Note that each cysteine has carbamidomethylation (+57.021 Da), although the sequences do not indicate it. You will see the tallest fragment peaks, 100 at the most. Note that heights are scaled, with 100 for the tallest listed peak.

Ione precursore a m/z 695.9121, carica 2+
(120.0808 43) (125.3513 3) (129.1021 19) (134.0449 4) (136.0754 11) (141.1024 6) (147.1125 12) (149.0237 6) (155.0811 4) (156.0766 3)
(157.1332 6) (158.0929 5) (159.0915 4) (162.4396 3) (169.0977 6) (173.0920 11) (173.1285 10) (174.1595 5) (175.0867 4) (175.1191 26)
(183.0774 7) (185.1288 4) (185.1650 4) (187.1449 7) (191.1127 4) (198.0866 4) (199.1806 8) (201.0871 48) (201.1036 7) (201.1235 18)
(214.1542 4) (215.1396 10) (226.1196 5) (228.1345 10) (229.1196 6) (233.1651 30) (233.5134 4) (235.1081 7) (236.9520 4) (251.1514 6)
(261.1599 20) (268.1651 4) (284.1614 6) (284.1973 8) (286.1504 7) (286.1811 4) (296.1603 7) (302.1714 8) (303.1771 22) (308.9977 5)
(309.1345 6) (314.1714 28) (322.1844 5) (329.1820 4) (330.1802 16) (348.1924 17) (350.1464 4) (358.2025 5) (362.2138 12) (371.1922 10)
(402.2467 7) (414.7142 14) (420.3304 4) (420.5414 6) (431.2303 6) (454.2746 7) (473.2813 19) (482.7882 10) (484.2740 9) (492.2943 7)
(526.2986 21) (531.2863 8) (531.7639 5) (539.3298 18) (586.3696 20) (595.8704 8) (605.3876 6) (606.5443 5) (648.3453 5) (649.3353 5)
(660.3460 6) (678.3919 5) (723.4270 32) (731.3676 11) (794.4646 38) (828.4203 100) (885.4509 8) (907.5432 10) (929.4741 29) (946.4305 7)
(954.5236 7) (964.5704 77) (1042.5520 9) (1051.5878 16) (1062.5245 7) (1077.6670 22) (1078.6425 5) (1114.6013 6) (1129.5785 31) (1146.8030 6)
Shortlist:
#1 EALIGLAHIAVQR, very high
Modifications: none | Monoisotopic mass: 1389.8092 Da | Precursor error: +0.3 ppm | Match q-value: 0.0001 | Precursor neutral mass: 1389.810 Da | Order taken from the database: E1-A2
Peak identities:
  964.5704 y9
  201.0871 b2
  794.4646 y7
  723.4270 y6
  314.1714 b3
  175.1191 y1
  303.1771 y2
  586.3696 y5
  473.2813 y4
  539.3298 y10++
  362.2138 y6++
  173.0920 a2
  482.7882 y9++
  907.5432 y8
  484.2740 b5
  284.1973 int LIG
  595.8704 y11++
  286.1504 y2-NH3
  183.0774 b2-H2O
  296.1603 b3-H2O
  402.2467 y3
  454.2746 y8++
  158.0929 y1-NH3
Likely co-fragmented peptide: LFSLTPAEVEQR, 2+, precursor 695.37. Ions: b2 261.1599, b3 348.1924, y4 531.2863, y6 731.3676, y7 828.4203, y8 929.4741, y9 1042.5520, y10 1129.5785

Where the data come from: Digestion of the proteins employed trypsin. Spectra were recorded on Q Exactive using HCD fragmentation.